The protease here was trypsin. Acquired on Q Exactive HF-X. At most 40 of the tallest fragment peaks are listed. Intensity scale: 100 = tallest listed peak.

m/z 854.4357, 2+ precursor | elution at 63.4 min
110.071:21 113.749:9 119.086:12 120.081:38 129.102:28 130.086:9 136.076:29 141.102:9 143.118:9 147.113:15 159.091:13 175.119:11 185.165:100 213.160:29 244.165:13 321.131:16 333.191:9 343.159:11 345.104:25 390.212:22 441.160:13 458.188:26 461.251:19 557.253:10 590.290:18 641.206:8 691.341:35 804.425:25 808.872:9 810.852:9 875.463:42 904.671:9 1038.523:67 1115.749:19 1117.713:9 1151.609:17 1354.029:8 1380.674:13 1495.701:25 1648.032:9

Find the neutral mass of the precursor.
Neutral mass: 1706.857 Da; formula: (m/z − 1.00728) × 2.

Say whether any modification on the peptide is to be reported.
No modification to report.

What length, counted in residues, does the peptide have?
15 residues long.

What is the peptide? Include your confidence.
VIDNDLYALTEAGWK
Assignment confidence: confident, 99%

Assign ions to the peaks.
129.102 [y1-H2O]; 130.086 [y1-NH3]; 136.076 [Y immonium]; 147.113 [y1]; 159.091 [W immonium]; 185.165 [a2]; 213.160 [b2]; 333.191 [y2]; 343.159 [IDN internal]; 345.104 [DND internal]; 390.212 [y3]; 458.188 [IDND internal]; 461.251 [y4]; 557.253 [b5]; 590.290 [y5]; 691.341 [y6]; 804.425 [y7]; 875.463 [y8]; 1038.523 [y9]; 1151.609 [y10]; 1380.674 [y12]; 1495.701 [y13]

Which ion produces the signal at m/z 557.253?
The peak at m/z 557.253 is the ion b5, which here means the first 5 residues (VIDND), charge 1+.

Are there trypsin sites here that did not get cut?
None present.

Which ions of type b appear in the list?
b2 and b5.